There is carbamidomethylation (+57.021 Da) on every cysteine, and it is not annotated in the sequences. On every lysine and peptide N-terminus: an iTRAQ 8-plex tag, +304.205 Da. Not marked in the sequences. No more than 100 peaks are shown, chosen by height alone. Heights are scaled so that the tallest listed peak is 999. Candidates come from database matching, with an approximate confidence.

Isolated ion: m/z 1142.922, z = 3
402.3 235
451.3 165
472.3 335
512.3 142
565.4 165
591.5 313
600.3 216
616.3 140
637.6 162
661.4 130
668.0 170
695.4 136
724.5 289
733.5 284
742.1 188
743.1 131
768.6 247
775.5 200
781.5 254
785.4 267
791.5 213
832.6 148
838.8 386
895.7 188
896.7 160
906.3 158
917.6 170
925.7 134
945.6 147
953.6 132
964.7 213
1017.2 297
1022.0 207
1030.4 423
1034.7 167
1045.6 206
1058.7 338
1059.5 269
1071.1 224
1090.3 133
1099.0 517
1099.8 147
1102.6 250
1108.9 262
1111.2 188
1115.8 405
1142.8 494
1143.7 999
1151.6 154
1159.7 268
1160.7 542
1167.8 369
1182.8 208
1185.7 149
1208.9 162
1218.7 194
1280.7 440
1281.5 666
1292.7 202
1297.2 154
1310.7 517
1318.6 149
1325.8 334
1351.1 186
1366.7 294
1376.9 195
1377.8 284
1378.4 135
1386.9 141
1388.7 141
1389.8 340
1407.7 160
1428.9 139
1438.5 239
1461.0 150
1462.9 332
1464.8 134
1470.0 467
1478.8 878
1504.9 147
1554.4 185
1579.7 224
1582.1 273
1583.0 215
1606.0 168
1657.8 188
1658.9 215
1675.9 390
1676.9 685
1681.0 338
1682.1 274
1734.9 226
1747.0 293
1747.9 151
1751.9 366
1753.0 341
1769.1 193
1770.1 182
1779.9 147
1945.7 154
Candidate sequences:
* NDTFYLTPEPVVAPNSPIW(diox)YSVQPISR [0.80]
Labelled peaks: y4 at 472.3; y5 at 600.3; y7-H2O at 768.6; y14^2 at 838.8; b5 at 945.6; y18^2 at 1022.0; b6 at 1058.7; b6 13C at 1059.5; b7 at 1159.7; y9 at 1167.8; y10 at 1280.7; y11 at 1377.8; y25-H2O^2 at 1438.5; y12 at 1464.8; y26^2 at 1504.9; y14-NH3 at 1658.9; y14 at 1675.9; b12 at 1681.0; b12 13C at 1682.1; b13-NH3 at 1734.9; y15 at 1747.0; y15 13C at 1747.9; b13 at 1751.9; b13 13C at 1753.0

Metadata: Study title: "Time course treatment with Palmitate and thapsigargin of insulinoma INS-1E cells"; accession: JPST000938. The analysed material came from Rattus rattus. Experimental condition: material: INS-1E insulinoma cells; strain: INS-1E. The digesting enzyme was trypsin. Run on LTQ Orbitrap Velos, fragmented with CID. MS2 resolution: low (0.5 m/z tolerance).